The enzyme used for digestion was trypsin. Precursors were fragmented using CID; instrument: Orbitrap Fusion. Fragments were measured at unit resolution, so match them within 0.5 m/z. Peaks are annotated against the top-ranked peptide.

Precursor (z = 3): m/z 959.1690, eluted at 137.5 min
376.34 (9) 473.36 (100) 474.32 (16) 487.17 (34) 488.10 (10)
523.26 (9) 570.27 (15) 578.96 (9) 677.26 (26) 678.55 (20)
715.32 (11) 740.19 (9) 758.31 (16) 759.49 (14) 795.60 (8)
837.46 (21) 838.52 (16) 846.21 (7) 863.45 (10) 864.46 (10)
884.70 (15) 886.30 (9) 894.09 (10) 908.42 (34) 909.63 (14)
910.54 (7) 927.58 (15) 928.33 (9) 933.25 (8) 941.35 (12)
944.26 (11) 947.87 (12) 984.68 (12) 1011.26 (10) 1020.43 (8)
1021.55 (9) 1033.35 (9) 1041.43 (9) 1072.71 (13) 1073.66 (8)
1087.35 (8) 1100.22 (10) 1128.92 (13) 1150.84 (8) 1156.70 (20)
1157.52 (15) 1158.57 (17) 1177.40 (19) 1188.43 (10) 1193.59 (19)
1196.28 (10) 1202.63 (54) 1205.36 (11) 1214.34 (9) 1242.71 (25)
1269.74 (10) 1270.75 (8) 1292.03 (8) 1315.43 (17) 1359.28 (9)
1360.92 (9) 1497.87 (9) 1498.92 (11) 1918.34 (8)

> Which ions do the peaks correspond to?
y1	376.34
y2	473.36
y4	677.26
y5	837.46
y6	908.42
y7	1021.55
y8	1150.84
b3	487.17
b6	758.31
b10	1156.70
b10 2+	578.96
b11	1269.74
b13	1497.87
b16 2+	863.45
b18 2+	984.68
b19 2+	1020.43
b20 2+	1100.22
b21 2+	1128.92
b6-H2O or b13-H2O 2+	740.19
y17 2+ or b19-H2O 2+	1011.26
y2 isotope	474.32
b3 isotope	488.10
b10 isotope	1157.52
b11 isotope	1270.75

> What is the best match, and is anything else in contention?
[+229.1629]-DAAPSSPTTVLDLGNGEIAC[+57.0215]GFPK[+229.1629] (99%)

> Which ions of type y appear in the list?
y1, y2, y4, y5, y6, y7 and y8.